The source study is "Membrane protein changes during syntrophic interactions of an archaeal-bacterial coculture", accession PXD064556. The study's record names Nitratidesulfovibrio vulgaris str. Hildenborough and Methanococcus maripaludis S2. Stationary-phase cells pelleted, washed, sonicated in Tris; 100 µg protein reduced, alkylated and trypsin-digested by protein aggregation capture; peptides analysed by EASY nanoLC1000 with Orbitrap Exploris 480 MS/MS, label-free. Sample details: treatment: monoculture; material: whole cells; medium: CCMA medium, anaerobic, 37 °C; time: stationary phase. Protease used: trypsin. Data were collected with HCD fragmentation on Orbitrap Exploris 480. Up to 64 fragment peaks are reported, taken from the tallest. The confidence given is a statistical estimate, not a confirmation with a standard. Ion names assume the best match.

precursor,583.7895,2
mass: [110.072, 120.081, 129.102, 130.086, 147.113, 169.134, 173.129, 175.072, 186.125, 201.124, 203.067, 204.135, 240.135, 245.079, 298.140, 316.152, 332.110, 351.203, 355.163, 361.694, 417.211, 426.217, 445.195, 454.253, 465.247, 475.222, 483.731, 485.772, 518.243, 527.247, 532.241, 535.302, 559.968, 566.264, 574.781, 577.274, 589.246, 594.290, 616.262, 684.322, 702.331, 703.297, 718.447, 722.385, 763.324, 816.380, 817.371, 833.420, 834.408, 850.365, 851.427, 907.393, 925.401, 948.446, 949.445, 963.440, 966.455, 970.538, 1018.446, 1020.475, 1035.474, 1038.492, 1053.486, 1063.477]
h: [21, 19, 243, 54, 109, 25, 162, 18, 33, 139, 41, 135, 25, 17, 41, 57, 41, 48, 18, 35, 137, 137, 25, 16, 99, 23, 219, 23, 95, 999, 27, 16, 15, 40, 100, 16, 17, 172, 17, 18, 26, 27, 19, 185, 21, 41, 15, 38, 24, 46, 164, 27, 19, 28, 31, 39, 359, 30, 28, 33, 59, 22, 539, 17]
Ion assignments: 147.11: y1, 204.14: y2, 351.20: y3, 465.25: y4, 594.29: y5, 722.39: y6, 361.69: y6++, 851.43: y7, 426.22: y7++, 966.46: y8, 483.73: y8++, 1053.49: y9, 527.25: y9++, 201.12: b2, 316.15: b3, 445.20: b4, 702.33: b6, 816.38: b7, 963.44: b8, 1020.48: b9, 129.10: y1-H2O, 130.09: y1-NH3, 186.13: y2-H2O, 833.42: y7-H2O, 834.41: y7-NH3, 417.21: y7-H2O++, 948.45: y8-H2O, 475.22: y8-NH3++, 1035.47: y9-H2O, 518.24: y9-H2O++, 298.14: b3-H2O, 684.32: b6-H2O, 173.13: a2, 574.78: precursor-H2O++, 175.07: int. SD-CO, 203.07: int. SD, 245.08: int. DE, 332.11: int. SDE, 120.08: imm. F, 949.45: y8-H2O isotope
Candidates, best first: {"ISDEKENFGK": "99%"}
Modified residues: none
Precursor error: +2.5 ppm
Intensity explained: 90%
Bond coverage: 9 of 9
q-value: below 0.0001
From protein: Arginine--tRNA ligase (argS, Q6LYG5)
Protein positions: 97-106
Protein's organism: Methanococcus maripaludis
Measured neutral mass: 1165.564 Da
Residues whose order the peaks leave open: none